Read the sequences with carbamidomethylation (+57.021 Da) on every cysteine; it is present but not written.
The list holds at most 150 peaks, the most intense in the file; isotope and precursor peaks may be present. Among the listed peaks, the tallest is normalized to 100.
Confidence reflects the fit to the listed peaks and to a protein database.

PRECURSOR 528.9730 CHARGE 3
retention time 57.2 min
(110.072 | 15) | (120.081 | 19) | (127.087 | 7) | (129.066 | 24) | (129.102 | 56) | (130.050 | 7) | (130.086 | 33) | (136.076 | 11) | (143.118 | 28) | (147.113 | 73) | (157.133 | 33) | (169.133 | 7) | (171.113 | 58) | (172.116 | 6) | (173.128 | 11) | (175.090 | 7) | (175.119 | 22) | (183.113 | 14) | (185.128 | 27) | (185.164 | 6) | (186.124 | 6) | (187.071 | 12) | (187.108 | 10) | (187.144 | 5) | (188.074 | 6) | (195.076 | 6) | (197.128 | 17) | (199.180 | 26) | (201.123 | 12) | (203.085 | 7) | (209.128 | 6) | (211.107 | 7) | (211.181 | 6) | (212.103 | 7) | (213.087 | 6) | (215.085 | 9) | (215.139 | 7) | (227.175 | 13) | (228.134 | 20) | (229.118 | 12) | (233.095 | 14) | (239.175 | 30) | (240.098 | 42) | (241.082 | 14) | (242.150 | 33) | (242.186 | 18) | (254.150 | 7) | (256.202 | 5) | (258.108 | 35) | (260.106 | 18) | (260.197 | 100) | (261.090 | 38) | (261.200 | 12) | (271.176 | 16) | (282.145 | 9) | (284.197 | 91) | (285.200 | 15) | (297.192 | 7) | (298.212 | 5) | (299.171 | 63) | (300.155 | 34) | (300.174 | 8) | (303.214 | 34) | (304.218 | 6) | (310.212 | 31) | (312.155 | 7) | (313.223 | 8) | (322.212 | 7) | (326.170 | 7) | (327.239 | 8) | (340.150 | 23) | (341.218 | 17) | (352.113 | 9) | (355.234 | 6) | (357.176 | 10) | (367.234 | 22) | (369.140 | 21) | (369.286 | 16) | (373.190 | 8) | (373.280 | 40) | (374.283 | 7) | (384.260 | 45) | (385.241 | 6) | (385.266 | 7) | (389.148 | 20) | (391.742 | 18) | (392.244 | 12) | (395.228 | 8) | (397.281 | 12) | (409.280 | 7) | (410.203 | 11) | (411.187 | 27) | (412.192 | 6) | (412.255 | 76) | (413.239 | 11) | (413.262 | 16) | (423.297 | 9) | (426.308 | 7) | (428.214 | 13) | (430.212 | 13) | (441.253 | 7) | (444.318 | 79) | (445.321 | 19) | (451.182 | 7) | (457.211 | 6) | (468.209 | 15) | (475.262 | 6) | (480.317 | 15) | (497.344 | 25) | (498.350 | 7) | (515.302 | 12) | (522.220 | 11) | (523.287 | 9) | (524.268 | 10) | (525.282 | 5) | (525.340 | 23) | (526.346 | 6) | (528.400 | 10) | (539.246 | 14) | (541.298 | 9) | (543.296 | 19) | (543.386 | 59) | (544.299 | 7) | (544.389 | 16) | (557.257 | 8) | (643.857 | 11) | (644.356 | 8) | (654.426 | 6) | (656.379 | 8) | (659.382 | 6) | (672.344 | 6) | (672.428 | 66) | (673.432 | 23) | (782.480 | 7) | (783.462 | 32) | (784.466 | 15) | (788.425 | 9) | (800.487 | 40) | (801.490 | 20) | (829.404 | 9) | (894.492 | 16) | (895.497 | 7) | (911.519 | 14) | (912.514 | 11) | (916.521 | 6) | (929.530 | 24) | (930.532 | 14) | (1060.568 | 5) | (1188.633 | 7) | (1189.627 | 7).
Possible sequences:
1) IGIIGAMEQEVAILK (prob. 99%)
Error: +0.9 ppm
Share of listed intensity explained: 49%
Protein match: 5'-methylthioadenosine/S-adenosylhomocysteine nucleosidase (mtnN, B6EKZ7)
Position in protein: 3-17
Marked peaks: 129.102 (y1-H2O); 130.086 (y1-NH3); 143.118 (a2); 147.113 (y1); 171.113 (b2); 172.116 (b2 iso1); 187.144 (y3++); 242.150 (int IGA); 242.186 (y2-H2O); 256.202 (a3); 260.106 (int GAM); 260.197 (y2); 261.200 (y2 iso1); 282.145 (int EVA-H2O); 284.197 (b3); 285.200 (b3 iso1); 298.212 (int AIL); 300.155 (int EVA); 341.218 (int GIIG); 355.234 (int IIGA); 357.176 (int QEV); 369.286 (a4); 373.190 (int IGAM); 373.280 (y3); 374.283 (y3 iso1); 389.148 (int MEQ); 391.742 (y7-H2O++); 392.244 (y7-H2O++ iso1); 397.281 (b4); 413.239 (int EVAI); 426.308 (y4-H2O); 428.214 (int QEVA); 444.318 (y4); 445.321 (y4 iso1); 497.344 (a6); 498.350 (a6 iso1); 525.340 (b6); 526.346 (b6 iso1); 543.386 (y5); 544.389 (y5 iso1); 656.379 (b7); 672.428 (y6); 673.432 (y6 iso1); 782.480 (y7-H2O); 783.462 (y7-NH3); 784.466 (y7-NH3 iso1); 800.487 (y7); 801.490 (y7 iso1); 911.519 (y8-H2O); 929.530 (y8); 930.532 (y8 iso1); 1060.568 (y9); 1188.633 (y11); 1189.627 (y11 iso1)

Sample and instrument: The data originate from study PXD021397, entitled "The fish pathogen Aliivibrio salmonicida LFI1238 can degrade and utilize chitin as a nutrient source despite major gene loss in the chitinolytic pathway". The origin of the sample is Aliivibrio salmonicida LFI1238. The digesting enzyme was trypsin. Run on Q Exactive, fragmented with HCD.